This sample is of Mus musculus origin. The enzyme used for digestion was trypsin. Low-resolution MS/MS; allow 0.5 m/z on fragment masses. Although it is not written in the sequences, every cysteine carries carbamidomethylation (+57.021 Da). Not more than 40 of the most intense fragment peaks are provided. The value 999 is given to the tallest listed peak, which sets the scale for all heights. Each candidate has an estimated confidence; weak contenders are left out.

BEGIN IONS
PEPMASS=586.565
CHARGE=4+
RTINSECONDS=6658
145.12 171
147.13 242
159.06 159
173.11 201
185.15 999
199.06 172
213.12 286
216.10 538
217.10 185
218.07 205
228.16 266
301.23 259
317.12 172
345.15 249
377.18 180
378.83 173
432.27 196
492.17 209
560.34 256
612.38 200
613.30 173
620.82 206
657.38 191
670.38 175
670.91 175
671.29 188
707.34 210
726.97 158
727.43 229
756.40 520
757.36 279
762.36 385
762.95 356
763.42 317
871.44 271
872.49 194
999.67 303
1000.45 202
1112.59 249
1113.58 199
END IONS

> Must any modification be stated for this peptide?
No.

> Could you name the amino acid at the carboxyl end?
That is lysine (K).

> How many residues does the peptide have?
21 amino acid residues.

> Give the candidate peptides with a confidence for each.
TNFDNDIALVQLKDPVKMGPK 99%

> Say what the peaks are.
y1 = 147.13, y3 = 301.23, y4 = 432.27, y5 = 560.34, y7 = 756.40, y7(2+) = 378.83, y8 = 871.44, y9 = 999.67, y11(2+) = 620.82, y12(2+) = 670.38, y13(2+) = 726.97, y14(2+) = 762.36, b2 = 216.10, b6 = 707.34, b2-NH3 = 199.06, b3-H2O = 345.15, y10 or y20-H2O(2+) = 1112.59, y7 iso1 = 757.36, y8 iso1 = 872.49